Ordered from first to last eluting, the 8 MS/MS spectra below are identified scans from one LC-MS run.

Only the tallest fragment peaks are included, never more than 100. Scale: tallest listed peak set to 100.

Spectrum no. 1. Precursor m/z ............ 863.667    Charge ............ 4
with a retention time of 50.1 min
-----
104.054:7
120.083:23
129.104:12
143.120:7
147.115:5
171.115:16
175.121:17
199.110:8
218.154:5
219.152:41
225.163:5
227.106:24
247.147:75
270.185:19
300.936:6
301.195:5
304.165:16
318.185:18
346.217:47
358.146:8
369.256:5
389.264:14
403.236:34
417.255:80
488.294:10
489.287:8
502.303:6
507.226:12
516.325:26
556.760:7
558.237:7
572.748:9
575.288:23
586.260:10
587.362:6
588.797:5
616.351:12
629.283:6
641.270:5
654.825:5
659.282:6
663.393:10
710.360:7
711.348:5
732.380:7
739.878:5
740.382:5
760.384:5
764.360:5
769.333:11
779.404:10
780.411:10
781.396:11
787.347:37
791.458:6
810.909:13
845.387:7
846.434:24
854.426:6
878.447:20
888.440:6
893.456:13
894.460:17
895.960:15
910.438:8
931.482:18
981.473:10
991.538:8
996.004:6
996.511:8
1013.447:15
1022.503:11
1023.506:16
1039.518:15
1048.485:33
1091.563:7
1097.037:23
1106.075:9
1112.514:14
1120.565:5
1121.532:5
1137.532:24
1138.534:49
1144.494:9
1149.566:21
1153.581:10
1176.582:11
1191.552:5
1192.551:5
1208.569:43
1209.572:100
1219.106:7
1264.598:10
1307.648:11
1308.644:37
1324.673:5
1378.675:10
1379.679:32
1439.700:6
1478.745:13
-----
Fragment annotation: 175.12 [y1 +R], 1048.49 [y9], 1176.58 [y10 +K], 588.80 [y10²⁺], 760.38 [y13²⁺ +ETI], 810.91 [y14²⁺ +T], 846.43 [y15²⁺ +A], 895.96 [y16²⁺ +V], 931.48 [y17²⁺ +A], 996.00 [y18²⁺ +E], 1039.52 [y19²⁺ +S], 1097.04 [y20²⁺ +D], 1153.58 [y21²⁺ +L], 1219.11 [y22²⁺ +M], 888.44 [y24³⁺ +PE], 1121.53 [y30³⁺], 558.24 [b5], 659.28 [b6 +T], 787.35 [b7 +Q], 1013.45 [b9 +PE], 507.23 [b9²⁺], 1144.49 [b10 +M], 572.75 [b10²⁺], 629.28 [b11²⁺ +L], 1137.53 [b21²⁺], 641.27 [b6-H2O], 769.33 [b7-H2O], 358.15 [internal PEM], 586.26 [internal PEMLD], 104.05 [M immonium], 120.08 [F immonium], 996.51 [y18²⁺+i]
Proposed peptide: SAHDFTQPEMLDSEAVATETIKPEMTESQAR as its M+2 isotope
Est. probability: 99%
PTMs: none | Elemental formula: C144H229N39O55S2 | Calculated monoisotopic mass: 3448.5763 Da

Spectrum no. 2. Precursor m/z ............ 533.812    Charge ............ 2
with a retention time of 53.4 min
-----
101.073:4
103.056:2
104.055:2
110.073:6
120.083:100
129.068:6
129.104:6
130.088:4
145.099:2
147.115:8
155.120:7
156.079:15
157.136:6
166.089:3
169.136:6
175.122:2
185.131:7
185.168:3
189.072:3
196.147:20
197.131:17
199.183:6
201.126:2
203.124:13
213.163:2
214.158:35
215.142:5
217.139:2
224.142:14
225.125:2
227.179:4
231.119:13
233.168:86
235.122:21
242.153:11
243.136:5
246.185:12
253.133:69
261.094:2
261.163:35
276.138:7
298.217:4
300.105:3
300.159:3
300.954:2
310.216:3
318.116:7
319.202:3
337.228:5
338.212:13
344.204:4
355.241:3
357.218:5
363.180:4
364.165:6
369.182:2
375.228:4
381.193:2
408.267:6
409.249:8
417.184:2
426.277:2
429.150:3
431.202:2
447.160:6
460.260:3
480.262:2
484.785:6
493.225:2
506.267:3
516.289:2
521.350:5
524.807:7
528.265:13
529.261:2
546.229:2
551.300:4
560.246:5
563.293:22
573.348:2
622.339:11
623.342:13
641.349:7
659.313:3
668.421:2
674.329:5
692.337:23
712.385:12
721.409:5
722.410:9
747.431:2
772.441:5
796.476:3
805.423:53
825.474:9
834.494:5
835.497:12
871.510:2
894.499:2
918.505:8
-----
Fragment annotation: 156.08 [y1 +H], 253.13 [y2 +P], 381.19 [y3 +Q], 528.27 [y4 +F], 641.35 [y5 +I], 712.39 [y6 +A], 825.47 [y7 +I], 242.15 [b2 +QI], 355.24 [b3 +I], 426.28 [b4 +A], 235.12 [y2-H2O], 363.18 [y3-H2O], 364.17 [y3-NH3], 224.14 [b2-H2O], 225.13 [b2-NH3], 337.23 [b3-H2O], 338.21 [b3-NH3], 408.27 [b4-H2O], 409.25 [b4-NH3], 521.35 [b5-H2O], 668.42 [b6-H2O], 796.48 [b7-H2O], 101.07 [a1], 214.16 [a2], 524.81 [parent-H2O²⁺], 298.22 [internal IIA], 460.26 [internal AIFQ], 110.07 [H immonium], 120.08 [F immonium]
Proposed peptide: QIIAIFQPH
Est. probability: 99%
PTMs: none | Elemental formula: C51H79N13O12 | Calculated monoisotopic mass: 1065.5971 Da

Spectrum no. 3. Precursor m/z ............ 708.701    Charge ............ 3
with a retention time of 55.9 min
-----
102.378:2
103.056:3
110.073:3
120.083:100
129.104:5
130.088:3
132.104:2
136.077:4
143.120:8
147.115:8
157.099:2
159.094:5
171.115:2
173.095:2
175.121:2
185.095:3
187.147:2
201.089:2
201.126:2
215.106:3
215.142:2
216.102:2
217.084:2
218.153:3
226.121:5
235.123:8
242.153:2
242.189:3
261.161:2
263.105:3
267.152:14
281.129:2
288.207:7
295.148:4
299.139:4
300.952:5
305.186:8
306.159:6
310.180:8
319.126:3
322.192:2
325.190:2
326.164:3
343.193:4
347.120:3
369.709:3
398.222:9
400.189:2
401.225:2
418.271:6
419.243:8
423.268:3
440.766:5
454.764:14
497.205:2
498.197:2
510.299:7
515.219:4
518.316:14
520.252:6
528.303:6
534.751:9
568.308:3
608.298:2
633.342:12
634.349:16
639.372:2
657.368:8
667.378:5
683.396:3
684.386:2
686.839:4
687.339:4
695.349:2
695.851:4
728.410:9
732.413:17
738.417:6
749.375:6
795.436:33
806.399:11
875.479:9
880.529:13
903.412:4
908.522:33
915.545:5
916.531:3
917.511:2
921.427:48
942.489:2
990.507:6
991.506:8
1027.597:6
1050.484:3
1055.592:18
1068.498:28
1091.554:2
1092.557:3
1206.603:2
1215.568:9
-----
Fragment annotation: 147.12 [y1 +K], 218.15 [y2 +A], 305.19 [y3 +S], 418.27 [y4 +L], 634.35 [y6 +SE], 749.38 [y7 +D], 806.40 [y8 +G], 921.43 [y9 +N[Deamidated]], 1068.50 [y10 +F], 534.75 [y10²⁺], 1215.57 [y11 +F], 343.19 [b2 +WR], 568.31 [b4 +PQ], 667.38 [b5 +V], 738.42 [b6 +A], 369.71 [b6²⁺], 795.44 [b7 +G], 398.22 [b7²⁺], 908.52 [b8 +I], 454.76 [b8²⁺], 1055.59 [b9 +F], 528.30 [b9²⁺], 129.10 [y1-H2O], 130.09 [y1-NH3], 201.13 [y2-NH3], 903.41 [y9-H2O], 1050.48 [y10-H2O], 326.16 [b2-NH3], 325.19 [b5-H2O²⁺], 880.53 [a8], 1027.60 [a9], 143.12 [internal VA-CO], 171.12 [internal VA], 217.08 [internal SE], 226.12 [internal PQ], 242.15 [internal AGI], 261.16 [internal IF], 263.11 [internal FN[Deamidated]], 267.15 [internal FF-CO], 295.15 [internal FF], 120.08 [F immonium], 159.09 [W immonium]
Proposed peptide: WRPQVAGIFFN[Deamidated]GDSELSAK as its M+1 isotope
Est. probability: 90%
PTMs: deamidation on N11 | Elemental formula: C97H143N25O29 | Calculated monoisotopic mass: 2122.0484 Da | Taxon: Leuconostoc gasicomitatum

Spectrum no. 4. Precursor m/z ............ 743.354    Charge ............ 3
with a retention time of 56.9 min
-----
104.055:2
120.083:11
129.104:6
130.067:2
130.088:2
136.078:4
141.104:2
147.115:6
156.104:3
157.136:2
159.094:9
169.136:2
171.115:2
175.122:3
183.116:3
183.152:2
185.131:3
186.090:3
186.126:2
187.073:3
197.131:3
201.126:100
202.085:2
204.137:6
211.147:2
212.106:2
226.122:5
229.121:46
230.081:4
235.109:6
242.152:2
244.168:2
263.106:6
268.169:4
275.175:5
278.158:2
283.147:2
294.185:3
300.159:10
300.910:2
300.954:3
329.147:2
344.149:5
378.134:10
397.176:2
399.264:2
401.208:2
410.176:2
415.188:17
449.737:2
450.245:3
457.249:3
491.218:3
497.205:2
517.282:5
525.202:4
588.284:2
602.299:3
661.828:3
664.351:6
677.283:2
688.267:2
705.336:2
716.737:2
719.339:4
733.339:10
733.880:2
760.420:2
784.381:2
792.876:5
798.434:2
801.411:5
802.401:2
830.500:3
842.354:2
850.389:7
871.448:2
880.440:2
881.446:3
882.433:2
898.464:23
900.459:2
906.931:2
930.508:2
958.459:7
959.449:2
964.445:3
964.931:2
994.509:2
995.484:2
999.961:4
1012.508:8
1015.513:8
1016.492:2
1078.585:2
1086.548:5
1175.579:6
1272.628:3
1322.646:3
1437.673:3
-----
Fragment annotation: 147.12 [y1 +K], 204.14 [y2 +G], 275.18 [y3 +A], 517.28 [y5 +NQ], 664.35 [y6 +F], 801.41 [y7 +H], 401.21 [y7²⁺], 898.46 [y8 +P], 449.74 [y8²⁺], 1012.51 [y9 +N], 1175.58 [y10 +Y], 1322.65 [y11 +F], 661.83 [y11²⁺], 1437.67 [y12 +D], 719.34 [y12²⁺], 792.88 [y13²⁺ +F], 850.39 [y14²⁺ +D], 906.93 [y15²⁺ +I], 964.45 [y16²⁺ +D], 999.96 [y17²⁺ +A], 229.12 [b2 +DI], 300.16 [b3 +A], 415.19 [b4 +D], 129.10 [y1-H2O], 130.09 [y1-NH3], 186.13 [y2-H2O], 784.38 [y7-NH3], 881.45 [y8-NH3], 995.48 [y9-NH3], 397.18 [b4-H2O], 201.13 [a2], 157.14 [internal IA-CO], 185.13 [internal IA], 187.07 [internal AD], 212.11 [internal NP], 235.11 [internal DF-CO], 263.11 [internal DF], 344.15 [internal DID], 378.13 [internal DFD], 410.18 [internal FDF], 491.22 [internal DIDF], 525.20 [internal DFDF], 120.08 [F immonium], 136.08 [Y immonium]
Proposed peptide: DIADIDFDFYNPHFNQAGK as its M+1 isotope
Est. probability: 99%
PTMs: none | Elemental formula: C102H139N25O32 | Calculated monoisotopic mass: 2226.0018 Da | Taxon: Leuconostoc gasicomitatum

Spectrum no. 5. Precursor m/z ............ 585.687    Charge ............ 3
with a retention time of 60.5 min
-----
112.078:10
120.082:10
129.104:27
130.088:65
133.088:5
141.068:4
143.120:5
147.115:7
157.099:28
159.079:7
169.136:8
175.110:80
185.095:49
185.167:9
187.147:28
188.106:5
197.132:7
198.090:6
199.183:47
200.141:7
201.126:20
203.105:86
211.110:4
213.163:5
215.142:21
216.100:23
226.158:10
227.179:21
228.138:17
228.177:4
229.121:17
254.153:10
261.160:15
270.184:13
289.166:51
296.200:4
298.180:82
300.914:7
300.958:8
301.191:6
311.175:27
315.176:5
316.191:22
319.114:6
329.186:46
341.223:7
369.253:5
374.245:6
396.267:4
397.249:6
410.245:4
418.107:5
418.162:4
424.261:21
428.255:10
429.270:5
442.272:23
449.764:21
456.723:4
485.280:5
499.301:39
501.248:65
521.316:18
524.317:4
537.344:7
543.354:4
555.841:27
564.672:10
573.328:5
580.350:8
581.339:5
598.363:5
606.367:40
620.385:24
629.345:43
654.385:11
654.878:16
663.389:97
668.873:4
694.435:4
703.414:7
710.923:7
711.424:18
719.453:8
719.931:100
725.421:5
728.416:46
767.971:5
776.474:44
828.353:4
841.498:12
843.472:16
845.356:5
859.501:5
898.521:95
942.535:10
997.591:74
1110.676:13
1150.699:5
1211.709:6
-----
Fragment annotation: 289.17 [y3 +GGR], 501.25 [y5 +PD], 629.35 [y6 +K], 315.18 [y6²⁺], 728.42 [y7 +V], 841.50 [y8 +L], 898.52 [y9 +G], 449.76 [y9²⁺], 997.59 [y10 +V], 499.30 [y10²⁺], 1110.68 [y11 +I], 555.84 [y11²⁺], 606.37 [y12²⁺ +T], 663.39 [y13²⁺ +N], 719.93 [y14²⁺ +I], 776.47 [y15²⁺ +I], 203.11 [b2 +TT], 316.19 [b3 +I], 654.39 [y13-H2O²⁺], 654.88 [y13-NH3²⁺], 710.92 [y14-H2O²⁺], 711.42 [y14-NH3²⁺], 185.10 [b2-H2O], 298.18 [b3-H2O], 175.11 [a2], 129.10 [internal VG-CO], 157.10 [internal VG], 185.17 [internal IV-CO], 187.15 [internal TI-CO], 188.11 [internal NT-CO], 197.13 [internal TI-H2O], 198.09 [internal NT-H2O], 199.18 [internal II-CO], 200.14 [internal IN-CO], 213.16 [internal IV], 215.14 [internal TI], 216.10 [internal NT], 226.16 [internal KP], 227.18 [internal II], 228.14 [internal IN], 270.18 [internal IVG], 311.18 [internal INT-H2O], 329.19 [internal INT], 341.22 [internal IIN], 369.25 [internal VGLV], 428.26 [internal NTIV], 442.27 [internal TIIN]
Proposed peptide: TTIINTIVGLVKPDGGR as its M+1 isotope
Est. probability: 99%
PTMs: none | Elemental formula: C77H136N22O24 | Calculated monoisotopic mass: 1753.0098 Da

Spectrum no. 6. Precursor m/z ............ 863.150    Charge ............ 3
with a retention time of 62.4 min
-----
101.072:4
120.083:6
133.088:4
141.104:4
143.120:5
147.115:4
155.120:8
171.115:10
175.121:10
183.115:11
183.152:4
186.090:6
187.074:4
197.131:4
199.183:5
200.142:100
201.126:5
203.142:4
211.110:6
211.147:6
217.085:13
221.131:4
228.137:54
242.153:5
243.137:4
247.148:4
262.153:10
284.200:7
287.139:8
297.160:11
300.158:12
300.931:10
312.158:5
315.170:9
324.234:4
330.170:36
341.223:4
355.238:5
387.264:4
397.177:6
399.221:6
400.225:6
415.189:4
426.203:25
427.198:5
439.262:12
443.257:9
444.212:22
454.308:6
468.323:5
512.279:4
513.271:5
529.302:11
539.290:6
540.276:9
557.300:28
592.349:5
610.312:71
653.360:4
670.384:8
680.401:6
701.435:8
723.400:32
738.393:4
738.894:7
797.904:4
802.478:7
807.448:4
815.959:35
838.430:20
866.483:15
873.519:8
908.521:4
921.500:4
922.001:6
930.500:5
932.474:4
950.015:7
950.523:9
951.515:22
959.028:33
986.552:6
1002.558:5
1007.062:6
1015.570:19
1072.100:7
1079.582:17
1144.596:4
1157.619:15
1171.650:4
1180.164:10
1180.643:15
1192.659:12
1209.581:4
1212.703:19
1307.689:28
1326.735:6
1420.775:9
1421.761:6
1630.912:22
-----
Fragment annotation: 175.12 [y1 +R], 262.15 [y2 +S], 399.22 [y3 +H], 610.31 [y5 +PN], 723.40 [y6 +I], 838.43 [y7 +D], 951.52 [y8 +L], 1079.58 [y9 +Q], 1192.66 [y10 +L], 1307.69 [y11 +D], 1420.78 [y12 +I], 1630.91 [y14 +PL], 815.96 [y14²⁺], 866.48 [y15²⁺ +T], 959.03 [y17²⁺ +GQ], 1015.57 [y18²⁺ +I], 1072.10 [y19²⁺ +L], 228.14 [b2 +NI], 315.17 [b3 +S], 444.21 [b4 +E], 557.30 [b5 +L], 670.38 [b6 +I], 807.45 [y14-NH3²⁺], 921.50 [y16-H2O²⁺], 922.00 [y16-NH3²⁺], 950.02 [y17-H2O²⁺], 950.52 [y17-NH3²⁺], 1007.06 [y18-NH3²⁺], 1171.65 [y21-NH3²⁺], 211.11 [b2-NH3], 297.16 [b3-H2O], 426.20 [b4-H2O], 539.29 [b5-H2O], 540.28 [b5-NH3], 653.36 [b6-NH3], 200.14 [a2], 529.30 [a5], 143.12 [internal IG-CO], 171.12 [internal IG], 183.12 [internal IS-H2O], 183.15 [internal PL-CO], 186.09 [internal GQ], 201.13 [internal IS], 211.15 [internal PL], 217.09 [internal SE], 242.15 [internal LQ], 243.14 [internal EL], 284.20 [internal LIG], 287.14 [internal GQT], 312.16 [internal ISE-H2O], 324.23 [internal PLI], 330.17 [internal ISE], 355.24 [internal LQL], 400.23 [internal IGQT], 439.26 [internal PLID], 443.26 [internal ISEL], 680.40 [internal PLIDLQ], 101.07 [Q immonium]
Proposed peptide: NISELIGQTPLIDLQLDIPNHSR as its M+1 isotope
Est. probability: 99%
PTMs: none | Elemental formula: C113H188N32O37 | Calculated monoisotopic mass: 2585.3813 Da

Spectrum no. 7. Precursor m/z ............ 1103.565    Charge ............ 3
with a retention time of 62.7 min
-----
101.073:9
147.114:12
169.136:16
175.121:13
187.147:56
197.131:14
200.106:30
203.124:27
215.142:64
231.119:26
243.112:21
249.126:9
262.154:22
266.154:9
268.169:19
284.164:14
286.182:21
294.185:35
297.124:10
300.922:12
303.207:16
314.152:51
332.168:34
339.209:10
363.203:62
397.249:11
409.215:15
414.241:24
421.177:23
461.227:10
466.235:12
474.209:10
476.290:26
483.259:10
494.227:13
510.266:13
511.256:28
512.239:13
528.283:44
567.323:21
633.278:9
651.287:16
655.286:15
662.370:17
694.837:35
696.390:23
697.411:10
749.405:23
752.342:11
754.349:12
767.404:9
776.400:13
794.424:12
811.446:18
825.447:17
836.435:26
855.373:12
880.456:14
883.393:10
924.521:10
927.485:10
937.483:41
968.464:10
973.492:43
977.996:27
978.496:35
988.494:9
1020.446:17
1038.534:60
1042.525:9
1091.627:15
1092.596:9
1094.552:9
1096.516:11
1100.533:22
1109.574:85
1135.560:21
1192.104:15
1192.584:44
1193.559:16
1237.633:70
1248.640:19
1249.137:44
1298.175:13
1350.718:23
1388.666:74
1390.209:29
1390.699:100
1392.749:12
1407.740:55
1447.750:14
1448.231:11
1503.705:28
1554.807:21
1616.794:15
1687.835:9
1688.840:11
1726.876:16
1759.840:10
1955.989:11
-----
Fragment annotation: 147.11 [y1 +K], 294.19 [y2 +F], 409.22 [y3 +D], 655.29 [y5 +MD], 754.35 [y6 +V], 883.39 [y7 +E], 1020.45 [y8 +H], 1388.67 [y12], 694.84 [y12²⁺], 1503.71 [y13 +D], 752.34 [y13²⁺], 1616.79 [y14 +L], 1687.84 [y15 +A], 978.00 [y18²⁺ +PVA], 1042.53 [y19²⁺ +E], 1135.56 [y21²⁺ +AD], 1192.10 [y22²⁺ +L], 1248.64 [y23²⁺ +L], 1298.18 [y24²⁺ +V], 1390.21 [y26²⁺ +PS], 215.14 [b2 +TL], 286.18 [b3 +A], 414.24 [b4 +Q], 528.28 [b5 +N], 811.45 [b8 +PSV], 924.52 [b9 +L], 197.13 [b2-H2O], 268.17 [b3-H2O], 510.27 [b5-H2O], 511.26 [b5-NH3], 794.42 [b8-NH3], 1091.63 [b11-NH3], 187.15 [a2], 266.15 [internal PSV-H2O], 284.16 [internal PSV], 314.15 [internal AQN], 339.21 [internal PVAA], 397.25 [internal PSVL], 567.32 [internal PVAALD], 101.07 [Q immonium], 978.50 [y18²⁺+i], 1249.14 [y23²⁺+i], 1390.70 [y26²⁺+i], 1688.84 [y15+i]
Proposed peptide: TLAQNPSVLLADEPVAALDPVTAHEVMDDFK as its M+2 isotope
Est. probability: 90%
PTMs: none | Elemental formula: C146H232N36O49S | Calculated monoisotopic mass: 3305.6490 Da

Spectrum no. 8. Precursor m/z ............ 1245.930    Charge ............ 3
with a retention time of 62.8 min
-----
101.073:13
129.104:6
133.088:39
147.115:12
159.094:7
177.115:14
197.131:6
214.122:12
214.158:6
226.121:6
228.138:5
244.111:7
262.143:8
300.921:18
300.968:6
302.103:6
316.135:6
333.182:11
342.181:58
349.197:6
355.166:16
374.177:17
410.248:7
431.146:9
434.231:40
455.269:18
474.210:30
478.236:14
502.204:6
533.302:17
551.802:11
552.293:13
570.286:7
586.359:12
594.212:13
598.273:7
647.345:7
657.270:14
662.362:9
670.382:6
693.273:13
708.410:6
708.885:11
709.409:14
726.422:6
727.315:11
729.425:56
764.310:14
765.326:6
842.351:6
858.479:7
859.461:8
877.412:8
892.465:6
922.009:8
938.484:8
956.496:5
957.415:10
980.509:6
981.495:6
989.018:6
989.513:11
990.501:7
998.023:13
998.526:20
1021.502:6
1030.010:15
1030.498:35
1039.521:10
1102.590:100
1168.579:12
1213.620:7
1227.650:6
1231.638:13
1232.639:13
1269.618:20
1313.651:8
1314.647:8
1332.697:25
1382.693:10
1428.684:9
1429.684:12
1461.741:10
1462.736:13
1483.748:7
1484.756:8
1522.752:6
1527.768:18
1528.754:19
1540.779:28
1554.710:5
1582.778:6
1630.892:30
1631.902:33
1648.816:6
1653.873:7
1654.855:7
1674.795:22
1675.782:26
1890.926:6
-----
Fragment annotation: 147.12 [y1 +K], 262.14 [y2 +D], 333.18 [y3 +A], 434.23 [y4 +T], 533.30 [y5 +V], 729.43 [y7 +PV], 858.48 [y8 +E], 1102.59 [y10 +PF], 551.80 [y10²⁺], 1231.64 [y11 +E], 1332.70 [y12 +T], 1461.74 [y13 +E], 1890.93 [y17], 1030.01 [y19²⁺ +PA], 302.10 [b3 +DAD], 431.15 [b4 +E], 594.21 [b5 +Y], 693.27 [b6 +V], 764.31 [b7 +A], 990.50 [b9 +IL], 1313.65 [b12 +SHV], 1428.68 [b13 +D], 1527.77 [b14 +V], 1674.80 [b15 +M[Oxidation]], 129.10 [y1-H2O], 1213.62 [y11-H2O], 1021.50 [y19-NH3²⁺], 877.41 [b16-H2O²⁺], 226.12 [internal PAG], 316.14 [internal M[Oxidation]PA], 355.17 [internal PAGE], 374.18 [internal EPF], 502.20 [internal EGWE], 598.27 [internal PAGEGW], 159.09 [W immonium], 1232.64 [y11+i], 1314.65 [b12+i], 1429.68 [b13+i], 1462.74 [y13+i]
Proposed peptide: DADEYVAILSHVDVM[Oxidation]PAGEGWETEPFEPVVTADK as its M+3 isotope
Est. probability: 90%
PTMs: oxidation on M15 | Elemental formula: C166H246N38O58S | Calculated monoisotopic mass: 3731.7189 Da | Taxon: Leuconostoc gasicomitatum

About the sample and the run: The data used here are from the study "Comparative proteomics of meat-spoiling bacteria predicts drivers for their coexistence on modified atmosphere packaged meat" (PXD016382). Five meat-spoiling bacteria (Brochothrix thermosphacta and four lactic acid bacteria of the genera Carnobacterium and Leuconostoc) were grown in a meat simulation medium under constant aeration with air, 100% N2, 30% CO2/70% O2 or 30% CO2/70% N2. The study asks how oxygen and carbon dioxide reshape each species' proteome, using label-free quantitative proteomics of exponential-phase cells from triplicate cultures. The sample: material: bacterial cells; medium: meat simulation medium; time: exponential growth phase. Protein cleavage by trypsin. Peptides were fragmented with HCD and the spectra were recorded on Q Exactive HF-X.